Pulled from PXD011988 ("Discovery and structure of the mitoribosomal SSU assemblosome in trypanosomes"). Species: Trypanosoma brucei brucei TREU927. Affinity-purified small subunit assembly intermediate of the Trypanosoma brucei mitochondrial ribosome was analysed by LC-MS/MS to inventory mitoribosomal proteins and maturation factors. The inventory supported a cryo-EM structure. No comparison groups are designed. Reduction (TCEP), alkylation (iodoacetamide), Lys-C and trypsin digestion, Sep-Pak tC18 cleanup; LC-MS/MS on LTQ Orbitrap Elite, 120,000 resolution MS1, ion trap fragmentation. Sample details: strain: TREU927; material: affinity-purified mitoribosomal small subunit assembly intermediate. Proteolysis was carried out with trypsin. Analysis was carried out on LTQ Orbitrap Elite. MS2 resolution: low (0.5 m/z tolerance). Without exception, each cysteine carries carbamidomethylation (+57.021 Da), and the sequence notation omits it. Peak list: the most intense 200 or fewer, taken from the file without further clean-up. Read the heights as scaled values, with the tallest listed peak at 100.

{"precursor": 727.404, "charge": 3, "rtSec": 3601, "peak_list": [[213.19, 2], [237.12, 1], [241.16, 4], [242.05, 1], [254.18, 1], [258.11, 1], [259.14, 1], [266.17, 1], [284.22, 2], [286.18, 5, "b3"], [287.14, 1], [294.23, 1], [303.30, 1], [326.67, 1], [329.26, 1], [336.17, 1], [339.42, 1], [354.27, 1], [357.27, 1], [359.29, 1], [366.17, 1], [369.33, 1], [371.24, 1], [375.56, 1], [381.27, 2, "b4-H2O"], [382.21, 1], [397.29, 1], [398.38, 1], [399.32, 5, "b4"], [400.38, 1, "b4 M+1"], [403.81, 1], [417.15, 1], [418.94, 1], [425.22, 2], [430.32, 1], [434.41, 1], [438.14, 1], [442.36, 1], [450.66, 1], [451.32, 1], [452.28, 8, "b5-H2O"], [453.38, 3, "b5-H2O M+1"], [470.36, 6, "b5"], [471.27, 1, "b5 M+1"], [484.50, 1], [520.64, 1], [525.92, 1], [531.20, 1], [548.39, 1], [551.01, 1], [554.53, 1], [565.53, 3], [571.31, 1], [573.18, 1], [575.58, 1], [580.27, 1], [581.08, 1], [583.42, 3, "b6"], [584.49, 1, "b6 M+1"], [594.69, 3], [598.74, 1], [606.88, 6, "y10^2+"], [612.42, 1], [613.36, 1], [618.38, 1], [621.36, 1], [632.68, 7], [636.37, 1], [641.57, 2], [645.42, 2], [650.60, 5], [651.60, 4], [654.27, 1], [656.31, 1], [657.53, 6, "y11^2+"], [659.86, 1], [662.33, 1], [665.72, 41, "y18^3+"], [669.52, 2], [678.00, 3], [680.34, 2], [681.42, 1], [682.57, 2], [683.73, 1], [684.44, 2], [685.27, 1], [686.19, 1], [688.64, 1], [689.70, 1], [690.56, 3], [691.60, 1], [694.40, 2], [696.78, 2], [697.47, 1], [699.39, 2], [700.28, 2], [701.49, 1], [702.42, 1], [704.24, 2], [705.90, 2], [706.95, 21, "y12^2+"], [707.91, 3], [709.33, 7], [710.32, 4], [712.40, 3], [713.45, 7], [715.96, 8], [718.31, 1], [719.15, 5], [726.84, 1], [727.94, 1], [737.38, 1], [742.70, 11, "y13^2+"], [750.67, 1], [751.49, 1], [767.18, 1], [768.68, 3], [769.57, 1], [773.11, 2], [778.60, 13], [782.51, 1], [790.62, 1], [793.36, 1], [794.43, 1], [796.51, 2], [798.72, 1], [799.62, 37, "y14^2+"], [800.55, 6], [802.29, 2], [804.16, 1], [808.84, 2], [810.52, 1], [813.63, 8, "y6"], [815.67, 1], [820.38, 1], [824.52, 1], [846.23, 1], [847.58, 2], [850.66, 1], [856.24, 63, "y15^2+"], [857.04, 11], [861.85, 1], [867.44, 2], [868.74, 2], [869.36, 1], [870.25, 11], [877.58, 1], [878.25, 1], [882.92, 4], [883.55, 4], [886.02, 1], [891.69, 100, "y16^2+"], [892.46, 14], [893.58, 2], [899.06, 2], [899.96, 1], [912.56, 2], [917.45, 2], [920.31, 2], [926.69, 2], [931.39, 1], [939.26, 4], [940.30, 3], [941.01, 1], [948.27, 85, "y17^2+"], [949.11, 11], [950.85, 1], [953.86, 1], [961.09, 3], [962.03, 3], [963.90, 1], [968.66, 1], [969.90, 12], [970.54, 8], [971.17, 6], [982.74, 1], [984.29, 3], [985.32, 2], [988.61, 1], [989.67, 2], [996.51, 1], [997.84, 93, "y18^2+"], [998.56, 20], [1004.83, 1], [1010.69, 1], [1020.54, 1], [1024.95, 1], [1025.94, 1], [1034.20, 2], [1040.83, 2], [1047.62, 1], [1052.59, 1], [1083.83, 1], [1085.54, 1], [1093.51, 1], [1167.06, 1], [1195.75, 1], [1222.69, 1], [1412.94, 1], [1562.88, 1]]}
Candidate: SVVIALNAVTNADVYEFVKK, 99%
Modified residues: none; Chemical formula: C100H162N24O30; Matched intensity: 57%; Cleavages seen: 10 of 19; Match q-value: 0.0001; Residues the ladder does not order: S1-V2, N11-V14, Y15-K20